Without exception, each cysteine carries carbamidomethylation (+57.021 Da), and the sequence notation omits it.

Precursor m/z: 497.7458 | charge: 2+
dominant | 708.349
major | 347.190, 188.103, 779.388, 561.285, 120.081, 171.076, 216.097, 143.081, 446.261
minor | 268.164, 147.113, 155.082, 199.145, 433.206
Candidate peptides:
  NTAFDVAEK (99%)
Mods: none
Molecular formula: C43H67N11O16
Theoretical neutral mass: 993.4767 Da
Precursor mass error: +0.3 ppm
Intensity explained: 77%
Backbone bonds with an ion: 6 of 8
Source protein: Alpha-actinin-1 (ACTN1, P12814)
Organism: Homo sapiens
Measured neutral mass: 993.477 Da
Assignments:
imm F 120.081
y1 147.113
a2 188.103
b2 216.097
y3 347.190
internal AFDV 433.206
y4 446.261
y5 561.285
y6 708.349
y7 779.388

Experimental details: Derived from Homo sapiens. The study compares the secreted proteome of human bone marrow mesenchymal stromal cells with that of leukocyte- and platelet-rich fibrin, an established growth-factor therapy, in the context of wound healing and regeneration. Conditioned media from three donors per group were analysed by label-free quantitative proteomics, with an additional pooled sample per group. Recorded for this sample: material: L-PRF conditioned medium; extract: conditioned medium, 3 kDa ultrafiltration. Protease used: trypsin. Note that the data were acquired on LTQ Orbitrap Elite with HCD fragmentation.